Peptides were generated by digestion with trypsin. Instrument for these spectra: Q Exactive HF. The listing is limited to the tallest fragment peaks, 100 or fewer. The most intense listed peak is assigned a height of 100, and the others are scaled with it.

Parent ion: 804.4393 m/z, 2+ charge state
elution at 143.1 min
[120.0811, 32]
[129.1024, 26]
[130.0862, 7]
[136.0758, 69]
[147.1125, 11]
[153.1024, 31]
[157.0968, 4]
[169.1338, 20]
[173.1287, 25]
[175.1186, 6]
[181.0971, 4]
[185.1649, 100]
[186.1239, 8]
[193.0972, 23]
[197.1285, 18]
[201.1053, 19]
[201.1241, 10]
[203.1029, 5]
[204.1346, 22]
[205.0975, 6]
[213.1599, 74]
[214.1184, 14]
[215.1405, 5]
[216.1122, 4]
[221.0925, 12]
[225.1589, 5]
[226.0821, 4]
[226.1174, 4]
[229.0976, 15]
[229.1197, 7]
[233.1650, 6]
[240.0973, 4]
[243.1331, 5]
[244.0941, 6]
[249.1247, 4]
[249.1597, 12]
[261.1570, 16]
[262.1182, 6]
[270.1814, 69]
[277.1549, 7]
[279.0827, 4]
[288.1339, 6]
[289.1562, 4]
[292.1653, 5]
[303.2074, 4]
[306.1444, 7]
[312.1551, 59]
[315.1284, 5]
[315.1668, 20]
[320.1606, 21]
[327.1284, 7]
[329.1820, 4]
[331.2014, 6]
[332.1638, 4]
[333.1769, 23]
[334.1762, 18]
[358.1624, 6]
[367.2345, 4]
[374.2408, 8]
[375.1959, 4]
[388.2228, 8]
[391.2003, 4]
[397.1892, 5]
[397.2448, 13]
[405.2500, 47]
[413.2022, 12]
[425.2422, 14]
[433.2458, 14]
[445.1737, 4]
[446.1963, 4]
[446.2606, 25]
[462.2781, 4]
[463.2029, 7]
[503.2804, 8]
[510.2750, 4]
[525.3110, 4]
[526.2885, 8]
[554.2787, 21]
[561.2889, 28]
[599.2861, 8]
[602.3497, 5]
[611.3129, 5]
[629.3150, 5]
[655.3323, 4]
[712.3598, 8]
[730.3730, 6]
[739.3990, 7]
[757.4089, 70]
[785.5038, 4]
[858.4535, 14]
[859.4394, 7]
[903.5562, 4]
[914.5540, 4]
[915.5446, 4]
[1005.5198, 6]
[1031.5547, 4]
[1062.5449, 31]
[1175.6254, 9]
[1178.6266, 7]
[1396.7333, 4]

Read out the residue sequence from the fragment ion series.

For the precursor at m/z 804.4393 in charge state 2+, the neutral mass is 1606.864 Da.

y series | from C-terminus | start H2O + H+ (19.018):
y1 147.1125: +128.0947 = K
y2 204.1346: +57.0221 = G
y3 333.1769: +129.0423 = E
y4 446.2606: +113.0837 = L/I
y5 561.2889: +115.0283 = D
y7 757.4089: +196.1200 = a gap, perhaps P + V
y8 858.4535: +101.0446 = T
y9 1005.5198: +147.0663 = F
y10 1062.5449: +57.0251 = G
y11 1175.6254: +113.0805 = L/I
Subtract the last y ion from the whole peptide (MH+): 432.25 = an unread stretch

For the b series, read from the N-terminus and start from a proton (1.007):
b2 213.1599: +212.1526 = a gap, perhaps L/I + V
b3 270.1814: +57.0215 = G
b4 433.2458: +163.0644 = Y

That gives [212.1526]GYLGFT[196.1200]DLEGK; these steps do not settle the rest. L stands for leucine or isoleucine, which have the same mass.

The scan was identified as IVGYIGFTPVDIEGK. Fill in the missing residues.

Gap 212.1526 -> IV (212.152)
Gap 196.1200 -> PV (196.121)
Its calculated mass is 1606.861 Da, and the precursor gives 1606.864.

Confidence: firm
Ion assignments: 120.0811 (immonium F) | 129.1024 (y1-H2O) | 130.0862 (y1-NH3) | 136.0758 (immonium Y) | 147.1125 (y1) | 157.0968 (internal-VG) | 169.1338 (internal-PV-CO) | 185.1649 (a2) | 186.1239 (y2-H2O) | 193.0972 (internal-GY-CO) | 197.1285 (internal-PV) | 201.1241 (internal-DI-CO) | 204.1346 (y2) | 205.0975 (internal-GF) | 213.1599 (b2) | 215.1405 (internal-IE-CO) | 221.0925 (internal-GY) | 229.1197 (internal-DI) | 243.1331 (internal-IE) | 249.1247 (internal-FT) | 249.1597 (internal-YI-CO) | 270.1814 (b3) | 277.1549 (internal-YI) | 288.1339 (internal-GFT-H2O) | 306.1444 (internal-GFT) | 312.1551 (internal-PVD) | 315.1668 (y3-H2O) | 320.1606 (internal-VGY) | 333.1769 (y3) | 334.1762 (internal-GYI) | 358.1624 (internal-DIE) | 391.2003 (internal-GYIG) | 405.2500 (a4) | 413.2022 (internal-TPVD) | 425.2422 (internal-PVDI) | 433.2458 (b4) | 446.2606 (y4) | 554.2787 (internal-PVDIE) | 561.2889 (y5) | 739.3990 (y7-H2O) | 757.4089 (y7) | 858.4535 (y8) | 1005.5198 (y9) | 1062.5449 (y10) | 1175.6254 (y11)